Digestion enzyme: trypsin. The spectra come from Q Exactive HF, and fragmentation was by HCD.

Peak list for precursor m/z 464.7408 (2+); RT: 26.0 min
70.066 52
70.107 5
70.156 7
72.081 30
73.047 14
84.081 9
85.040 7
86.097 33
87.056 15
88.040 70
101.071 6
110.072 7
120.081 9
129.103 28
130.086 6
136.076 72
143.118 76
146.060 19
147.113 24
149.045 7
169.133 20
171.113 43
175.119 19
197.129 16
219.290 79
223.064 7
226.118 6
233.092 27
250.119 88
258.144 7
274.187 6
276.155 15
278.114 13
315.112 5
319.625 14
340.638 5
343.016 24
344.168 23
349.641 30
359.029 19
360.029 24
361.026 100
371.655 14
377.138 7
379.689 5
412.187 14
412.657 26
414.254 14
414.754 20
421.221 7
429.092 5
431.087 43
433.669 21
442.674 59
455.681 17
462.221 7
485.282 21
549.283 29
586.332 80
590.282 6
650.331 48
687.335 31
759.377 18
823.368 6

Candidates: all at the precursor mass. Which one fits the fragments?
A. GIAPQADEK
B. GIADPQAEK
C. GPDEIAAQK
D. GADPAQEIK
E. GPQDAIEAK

Candidate A: GIAPQADEK. Ion matches (b and y): 8 for A, 6 for B, 1 for C, 2 for D and 1 for E.

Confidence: secure, 99%
Fragment assignments:
| m/z | ion |
|---|---|
| 70.07 | Imm-P |
| 84.08 | Imm-K-NH3 |
| 86.10 | Imm-L/I |
| 88.04 | Imm-D |
| 101.07 | Imm-Q |
| 129.10 | y1-H2O |
| 130.09 | y1-NH3 |
| 143.12 | a2 |
| 147.11 | y1 |
| 171.11 | b2 |
| 258.14 | y2-H2O |
| 276.16 | y2 |
| 344.17 | y6++ |
| 379.69 | y7++ |
| 462.22 | y4 |
| 590.28 | y5 |
| 687.34 | y6 |